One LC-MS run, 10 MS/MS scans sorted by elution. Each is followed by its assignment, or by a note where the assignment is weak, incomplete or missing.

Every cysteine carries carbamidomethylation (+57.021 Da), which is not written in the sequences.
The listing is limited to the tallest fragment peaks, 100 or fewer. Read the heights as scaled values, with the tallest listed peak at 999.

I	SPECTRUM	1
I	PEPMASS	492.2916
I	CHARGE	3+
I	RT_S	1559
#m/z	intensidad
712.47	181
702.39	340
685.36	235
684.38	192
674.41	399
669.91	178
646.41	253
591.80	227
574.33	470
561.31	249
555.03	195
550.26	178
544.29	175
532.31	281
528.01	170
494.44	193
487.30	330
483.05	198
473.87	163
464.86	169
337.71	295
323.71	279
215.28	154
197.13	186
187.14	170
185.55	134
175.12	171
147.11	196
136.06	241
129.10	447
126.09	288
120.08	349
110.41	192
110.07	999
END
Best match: HLRPGIVQSGGVVR, probability 0.90
Modifications: none | Theoretical neutral mass: 1473.8528 Da | Source protein: Basement membrane-specific heparan sulfate proteoglycan core protein (HSPG2, P98160)
Peak assignments: 110.07 imm. H; 175.12 y1; 337.71 b6++; 487.30 y5; 544.29 b5-NH3; 574.33 y6; 646.41 a6; 674.41 b6; 684.38 y7-H2O; 685.36 y7-NH3; 702.39 y7

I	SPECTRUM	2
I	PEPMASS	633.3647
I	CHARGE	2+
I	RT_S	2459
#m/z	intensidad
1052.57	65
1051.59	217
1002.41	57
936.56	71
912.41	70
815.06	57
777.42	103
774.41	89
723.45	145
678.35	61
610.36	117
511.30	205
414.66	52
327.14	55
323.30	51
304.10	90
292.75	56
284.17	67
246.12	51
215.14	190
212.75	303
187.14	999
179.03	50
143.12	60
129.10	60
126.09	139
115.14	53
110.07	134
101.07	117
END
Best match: TLDGGVLVHVQK, probability 0.90
Modifications: none | Theoretical neutral mass: 1264.7139 Da | Source protein: Fatty acid-binding protein, adipocyte (FABP4, P15090)
Peak assignments: 101.07 imm. Q; 110.07 imm. H; 129.10 y1-H2O; 187.14 a2; 215.14 b2; 511.30 y4; 610.36 y5; 723.45 y6; 936.56 y9; 1051.59 y10

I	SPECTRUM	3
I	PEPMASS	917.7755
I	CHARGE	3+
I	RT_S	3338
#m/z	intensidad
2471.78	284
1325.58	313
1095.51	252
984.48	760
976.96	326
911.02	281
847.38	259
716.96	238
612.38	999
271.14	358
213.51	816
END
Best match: GVNASAQ[+0.9840]K[+42.0106]FATDGEGYKPCDPQVIR, probability 0.25; else GVNASAQK[+42.0106]FATDGEGYKPCDPQVIR picked at isotope +1, probability 0.25
The extra dalton could be deamidation or an isotope peak.
Peak assignments (best match): 271.14 b3; 612.38 y5; 976.96 y17++; 984.48 y8

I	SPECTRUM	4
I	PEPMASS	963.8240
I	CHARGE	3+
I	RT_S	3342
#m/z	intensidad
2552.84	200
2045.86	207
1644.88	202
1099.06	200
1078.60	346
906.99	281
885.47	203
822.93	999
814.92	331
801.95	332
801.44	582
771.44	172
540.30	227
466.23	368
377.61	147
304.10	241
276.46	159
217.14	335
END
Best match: IMNSFGPSAATPAPPGVDTPPPSRPEK[+43.0058]K, probability 0.35
Peak assignments: 217.14 a2; 466.23 int. PPGVD; 822.93 y15++; 906.99 y17++; 1078.60 y9; 1644.88 y15

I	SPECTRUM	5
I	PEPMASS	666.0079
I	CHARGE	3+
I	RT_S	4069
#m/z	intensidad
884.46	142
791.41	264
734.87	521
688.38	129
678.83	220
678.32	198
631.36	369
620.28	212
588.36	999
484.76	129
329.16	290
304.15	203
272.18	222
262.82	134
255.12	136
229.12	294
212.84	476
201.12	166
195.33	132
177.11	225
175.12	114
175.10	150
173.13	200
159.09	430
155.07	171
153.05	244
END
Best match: VEWIIVQCGPDVGRPDR, probability 0.90
Modifications: only the fixed ones | Theoretical neutral mass: 1994.9996 Da | Source protein: Transgelin (TAGLN, Q01995)
Peak assignments: 159.09 imm. W; 175.12 y1; 201.12 a2; 229.12 b2; 484.76 y9++; 620.28 y11-NH3++; 678.32 y12++; 734.87 y13++; 791.41 y14++; 884.46 y15++

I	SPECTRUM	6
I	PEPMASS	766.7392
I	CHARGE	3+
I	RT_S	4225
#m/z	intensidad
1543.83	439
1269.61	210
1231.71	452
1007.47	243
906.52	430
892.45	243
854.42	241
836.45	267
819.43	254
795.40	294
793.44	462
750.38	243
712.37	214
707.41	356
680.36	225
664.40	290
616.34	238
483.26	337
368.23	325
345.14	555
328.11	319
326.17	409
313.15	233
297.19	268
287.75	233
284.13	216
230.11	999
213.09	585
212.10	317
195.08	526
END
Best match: TQDPAK[+42.0106]APNTPDILEIEFKK picked at isotope +1, probability 0.90
Modifications: acetylation on K6 | Theoretical neutral mass: 2296.1951 Da | Source protein: Argininosuccinate synthase (ASS1, P00966)
Peak assignments: 212.10 b2-H2O; 213.09 b2-NH3; 230.11 b2; 313.15 int. PNT; 326.17 int. PDI; 328.11 b3-NH3; 345.14 b3; 616.34 y10++; 664.40 y5; 793.44 y6; 906.52 y7; 1231.71 y10; 1543.83 y13

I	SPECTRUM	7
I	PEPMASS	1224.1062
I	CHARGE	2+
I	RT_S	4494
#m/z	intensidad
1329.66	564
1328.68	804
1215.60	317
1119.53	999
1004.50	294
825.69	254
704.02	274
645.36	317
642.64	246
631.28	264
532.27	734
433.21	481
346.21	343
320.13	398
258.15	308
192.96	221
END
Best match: N[+0.9840]GFIQSLKDDPSQSANVLGEAQK, probability 0.85
Modifications: deamidation on N1 | Theoretical neutral mass: 2446.1976 Da | Source protein: Immunoglobulin G-binding protein A (spa, P38507)
Peak assignments: 258.15 y2-NH3; 320.13 b3; 346.21 y3; 433.21 b4; 532.27 y5; 631.28 b6-NH3; 645.36 y6; 1004.50 b9; 1119.53 b10; 1215.60 p-NH3++; 1328.68 y13

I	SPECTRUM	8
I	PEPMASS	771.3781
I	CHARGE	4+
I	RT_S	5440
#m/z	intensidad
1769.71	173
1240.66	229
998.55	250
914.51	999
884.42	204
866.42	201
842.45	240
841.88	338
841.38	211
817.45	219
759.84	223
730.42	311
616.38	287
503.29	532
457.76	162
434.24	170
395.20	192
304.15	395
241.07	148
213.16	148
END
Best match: KDYEFMWNPHLGYILTCPSNLGTGLR, probability 0.90
Modifications: only the fixed ones | Theoretical neutral mass: 3081.4841 Da | Source protein: Creatine kinase B-type (CKB, P12277)
Peak assignments: 457.76 y9++; 503.29 y5; 616.38 y6; 730.42 y7; 759.84 b12++; 817.45 y8; 841.38 b13++; 841.88 b13++ M+1; 914.51 y9

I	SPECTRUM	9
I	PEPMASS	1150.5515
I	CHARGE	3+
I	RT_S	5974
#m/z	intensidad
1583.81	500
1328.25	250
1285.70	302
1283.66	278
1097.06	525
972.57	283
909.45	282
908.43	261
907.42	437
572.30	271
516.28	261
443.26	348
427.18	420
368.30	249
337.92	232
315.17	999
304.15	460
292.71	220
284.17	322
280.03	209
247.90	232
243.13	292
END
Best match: QMFGNADMNTFPTFK[+42.0106]FEDPKFEVIEKPQA picked at isotope +1, probability 0.50; else QMFGNADMNTFPTFKFEDPK[+42.0106]FEVIEKPQA picked at isotope +1, probability 0.05
The peaks do not settle the modification site.
Peak assignments (best match): 315.17 y3; 443.26 y4; 572.30 y5; 1285.70 y11

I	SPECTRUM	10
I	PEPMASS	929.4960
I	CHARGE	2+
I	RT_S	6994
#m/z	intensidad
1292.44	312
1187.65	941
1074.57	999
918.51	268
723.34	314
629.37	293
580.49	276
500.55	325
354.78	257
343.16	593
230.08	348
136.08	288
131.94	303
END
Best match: NDLQSLLCATLQNVLR, probability 0.90
Modifications: only the fixed ones | Theoretical neutral mass: 1856.9778 Da | Source protein: Importin subunit beta-1 (KPNB1, Q14974)
Peak assignments: 230.08 b2; 343.16 b3; 629.37 y5; 1074.57 y9; 1187.65 y10

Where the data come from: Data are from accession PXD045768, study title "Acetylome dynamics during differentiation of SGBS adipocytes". Taxon: Homo sapiens. The sample: strain: SGBS; material: differentiating adipocytes (cells); treatment: adipogenic differentiation; extract: acetyl-lysine immunoaffinity enriched peptides. Peptides were generated by digestion with trypsin. Run on Q Exactive HF.